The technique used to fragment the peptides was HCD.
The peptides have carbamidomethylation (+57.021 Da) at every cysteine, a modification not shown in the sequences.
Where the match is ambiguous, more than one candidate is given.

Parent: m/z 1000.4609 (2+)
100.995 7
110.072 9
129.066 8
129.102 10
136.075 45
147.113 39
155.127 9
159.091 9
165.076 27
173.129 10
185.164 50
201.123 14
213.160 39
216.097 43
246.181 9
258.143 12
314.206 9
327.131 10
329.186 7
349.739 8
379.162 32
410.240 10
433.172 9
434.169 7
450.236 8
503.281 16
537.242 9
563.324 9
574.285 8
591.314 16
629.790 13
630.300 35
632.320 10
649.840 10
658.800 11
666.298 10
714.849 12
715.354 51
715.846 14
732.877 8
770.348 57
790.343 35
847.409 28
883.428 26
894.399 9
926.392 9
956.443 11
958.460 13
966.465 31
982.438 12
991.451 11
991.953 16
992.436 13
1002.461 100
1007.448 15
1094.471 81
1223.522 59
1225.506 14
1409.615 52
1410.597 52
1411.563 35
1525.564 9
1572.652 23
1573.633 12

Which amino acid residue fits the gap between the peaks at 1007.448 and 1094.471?
The residue matching the gap of 87.023 is serine (S), residue mass 87.032.

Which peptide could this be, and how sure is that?
IVTNYWESCSQEQEVK, probability 99%

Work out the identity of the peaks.
147.113: y1, 246.181: y2, 503.281: y4, 632.320: y5, 847.409: y7, 1007.448: y8, 1094.471: y9, 1223.522: y10, 1409.615: y11, 1572.652: y12, 213.160: b2, 314.206: b3, 591.314: b5, 129.102: y1-H2O, 410.240: b4-H2O, 574.285: b5-NH3, 185.164: a2, 991.451: p-H2O(2+), 991.953: p-NH3(2+), 379.162: internal TNY, 136.075: Imm-Y, 159.091: Imm-W

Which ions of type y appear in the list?
y1, y2, y4, y5, y7, y8, y9, y10, y11 and y12.